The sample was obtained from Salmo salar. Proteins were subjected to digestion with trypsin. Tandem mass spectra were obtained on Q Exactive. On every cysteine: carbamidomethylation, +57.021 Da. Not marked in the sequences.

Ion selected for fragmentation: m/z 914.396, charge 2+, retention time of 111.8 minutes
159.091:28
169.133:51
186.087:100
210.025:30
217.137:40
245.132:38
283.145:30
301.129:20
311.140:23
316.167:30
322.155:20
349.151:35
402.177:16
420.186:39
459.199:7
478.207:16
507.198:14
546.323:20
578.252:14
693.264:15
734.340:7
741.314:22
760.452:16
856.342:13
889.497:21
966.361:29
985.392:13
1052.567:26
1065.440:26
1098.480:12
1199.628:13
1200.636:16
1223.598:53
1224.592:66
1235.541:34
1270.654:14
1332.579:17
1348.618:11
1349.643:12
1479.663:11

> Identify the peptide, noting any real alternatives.
GQYFSFLEDYGTHYT
Estimated confidence: 0.99

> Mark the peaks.
| m/z | ion |
|---|---|
| 420.186 | y3 |
| 578.252 | y5 |
| 741.314 | y6 |
| 856.342 | y7 |
| 985.392 | y8 |
| 1098.480 | y9 |
| 1332.579 | y11 |
| 1479.663 | y12 |
| 186.087 | b2 |
| 349.151 | b3 |
| 402.177 | y3-H2O |
| 478.207 | b4-H2O |
| 459.199 | internal YGTH |

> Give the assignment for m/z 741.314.
Peak m/z 741.314 -> y6: the last 6 residues (YGTHYT), charge 1+.

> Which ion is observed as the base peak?
The ion b2 gives the peak at m/z 186.087; it corresponds to the first 2 residues (GQ), charge 1+.